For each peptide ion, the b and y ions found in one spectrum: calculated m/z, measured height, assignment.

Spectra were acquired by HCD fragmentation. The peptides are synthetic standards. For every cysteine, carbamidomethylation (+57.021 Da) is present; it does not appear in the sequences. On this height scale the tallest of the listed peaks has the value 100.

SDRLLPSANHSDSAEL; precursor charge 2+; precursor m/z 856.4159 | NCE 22
472.251 4 b_4
546.283 6 b_10^2+
585.336 44 b_5
589.799 11 b_11^2+
621.273 3 y_6
647.313 21 b_12^2+
682.388 3 b_6
690.829 19 b_13^2+
726.347 31 b_14^2+
755.386 12 y_14^2+
758.332 7 y_7
790.869 100 b_15^2+
840.457 6 b_8
872.374 6 y_8
954.500 12 b_9
1030.444 2 y_10
1091.559 9 b_10
1127.496 32 y_11
1178.591 2 b_11
1240.580 4 y_12
1293.618 2 b_12
1353.664 2 y_13

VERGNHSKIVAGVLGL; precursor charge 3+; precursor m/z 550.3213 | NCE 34
132.102 70 y_1
189.123 100 y_2
229.118 4 b_2
302.207 15 y_3
347.175 4 b_6^2+
385.219 3 b_3
390.691 5 b_7^2+
442.241 2 b_4
454.738 16 b_8^2+
511.281 23 b_9^2+
560.815 22 b_10^2+
596.333 17 b_11^2+
624.844 84 b_12^2+
674.378 81 b_13^2+
693.343 25 b_6
730.920 8 b_14^2+
759.431 7 b_15^2+
780.375 15 b_7
908.470 7 b_8
1021.554 5 b_9
1120.622 2 b_10

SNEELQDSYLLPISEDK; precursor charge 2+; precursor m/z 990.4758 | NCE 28
147.113 1 y_1
202.082 8 b_2
262.140 4 y_2
331.125 9 b_3
391.182 2 y_3
460.167 15 b_4
478.214 17 y_4
573.251 9 b_5
591.298 2 y_5
688.351 100 y_6
701.310 4 b_6
704.354 1 y_12^2+
760.896 1 y_13^2+
801.435 21 y_7
816.337 3 b_7
889.938 1 y_15^2+
903.369 2 b_8
914.519 12 y_8
1066.432 3 b_9
1077.583 7 y_9
1164.615 10 y_10
1179.516 5 b_10
1279.642 16 y_11
1292.600 4 b_11
1407.700 10 y_12
1502.737 1 b_13
1520.784 5 y_13
1649.827 1 y_14

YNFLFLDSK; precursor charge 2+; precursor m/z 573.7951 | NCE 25
147.113 2 y_1
234.145 21 y_2
278.114 89 b_2
349.172 14 y_3
361.708 1 y_6^2+
425.182 32 b_3
435.242 5 y_7^2+
462.256 20 y_4
492.263 1 y_8^2+
538.266 6 b_4
609.324 81 y_5
685.334 3 b_5
722.408 52 y_6
798.419 1 b_6
869.477 100 y_7
913.445 2 b_7
983.520 25 y_8
1000.477 1 b_8